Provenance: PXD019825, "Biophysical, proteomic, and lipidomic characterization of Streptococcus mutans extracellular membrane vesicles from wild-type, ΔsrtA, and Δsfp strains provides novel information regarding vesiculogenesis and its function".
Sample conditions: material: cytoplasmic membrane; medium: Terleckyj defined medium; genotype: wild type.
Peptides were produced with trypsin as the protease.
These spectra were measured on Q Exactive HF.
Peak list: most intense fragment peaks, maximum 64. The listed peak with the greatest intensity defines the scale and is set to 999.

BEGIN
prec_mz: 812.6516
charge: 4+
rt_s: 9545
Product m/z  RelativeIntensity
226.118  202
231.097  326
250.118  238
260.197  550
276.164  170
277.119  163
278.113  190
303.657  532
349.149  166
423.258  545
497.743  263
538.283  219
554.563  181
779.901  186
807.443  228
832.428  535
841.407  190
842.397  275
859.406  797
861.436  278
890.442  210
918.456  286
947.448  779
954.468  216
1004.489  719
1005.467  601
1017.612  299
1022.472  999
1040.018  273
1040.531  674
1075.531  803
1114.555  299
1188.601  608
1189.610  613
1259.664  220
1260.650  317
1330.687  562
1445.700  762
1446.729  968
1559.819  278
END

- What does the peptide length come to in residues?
  A total of 28 residues.

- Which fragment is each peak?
  y2 +LK = 260.197, y3 +Y = 423.258, y4 +D = 538.283, y6 +FF = 832.428, y7 +D = 947.448, y8 +K = 1075.531, y9 +I = 1188.601, y10 +A = 1259.664, y11 +A = 1330.687, y12 +D = 1445.700, y13++ +L = 779.901, y14++ +Y = 861.436, y15++ +N = 918.456, y17++ +TA = 1004.489, y18++ +A = 1040.018, b2 +TE = 231.097, b8 = 859.406, b9 +Y = 1022.472, b8-H2O = 841.407, b8-NH3 = 842.397, b9-NH3 = 1005.467, internal-NY-CO = 250.118, internal-NY = 278.113, internal-ANY = 349.149, y9 isotope = 1189.610

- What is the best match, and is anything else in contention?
  TEDKTINGYFATANYLDAAIKDFFDYLK
Confidence: 99%

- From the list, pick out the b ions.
  b2, b8 and b9.

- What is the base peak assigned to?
  The peak at m/z 1022.472 belongs to b9, i.e. the first 9 residues (TEDKTINGY), charge 1+.

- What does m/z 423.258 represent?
  Assignment for m/z 423.258: y3, i.e. the last 3 residues (YLK), charge 1+.

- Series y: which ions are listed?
  y2, y3, y4, y6, y7, y8, y9, y10, y11, y12, y13, y14, y15, y17 and y18.